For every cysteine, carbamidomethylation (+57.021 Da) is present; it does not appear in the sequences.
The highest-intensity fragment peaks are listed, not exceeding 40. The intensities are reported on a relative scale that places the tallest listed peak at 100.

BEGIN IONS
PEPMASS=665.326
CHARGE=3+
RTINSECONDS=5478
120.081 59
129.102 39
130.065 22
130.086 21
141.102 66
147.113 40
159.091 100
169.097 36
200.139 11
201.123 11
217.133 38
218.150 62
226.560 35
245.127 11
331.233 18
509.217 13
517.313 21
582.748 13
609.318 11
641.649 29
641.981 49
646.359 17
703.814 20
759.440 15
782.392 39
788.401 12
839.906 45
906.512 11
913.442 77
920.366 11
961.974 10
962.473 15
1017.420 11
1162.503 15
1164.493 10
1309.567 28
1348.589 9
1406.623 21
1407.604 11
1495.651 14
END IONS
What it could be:
#1 APFDERDQEFLEWIAK, 99%
PTMs: none
Fragment matches: 120.081 -> imm(F), 129.102 -> y(1)-H2O, 130.086 -> y(1)-NH3, 141.102 -> a(2), 147.113 -> y(1), 159.091 -> imm(W), 169.097 -> b(2), 200.139 -> y(2)-H2O, 201.123 -> y(2)-NH3, 217.133 -> int(PF-CO), 218.150 -> y(2), 245.127 -> int(PF), 331.233 -> y(3), 517.313 -> y(4), 641.649 -> y(15)+++, 641.981 -> y(15)+++ isotope, 646.359 -> y(5), 759.440 -> y(6), 782.392 -> y(12)++, 839.906 -> y(13)++, 906.512 -> y(7), 913.442 -> y(14)++, 961.974 -> y(15)++, 962.473 -> y(15)++ isotope

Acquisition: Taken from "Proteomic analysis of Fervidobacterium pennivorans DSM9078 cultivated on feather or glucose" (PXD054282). The specimen is from Fervidobacterium pennivorans DSM 9078. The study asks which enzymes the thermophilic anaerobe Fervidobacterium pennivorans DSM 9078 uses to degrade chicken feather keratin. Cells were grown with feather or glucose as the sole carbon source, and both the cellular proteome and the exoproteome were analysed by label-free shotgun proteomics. Sample conditions: strain: DSM 9078; genome: CP003260. The proteins underwent trypsin digestion. What were the spectra measured on? Orbitrap Exploris 480.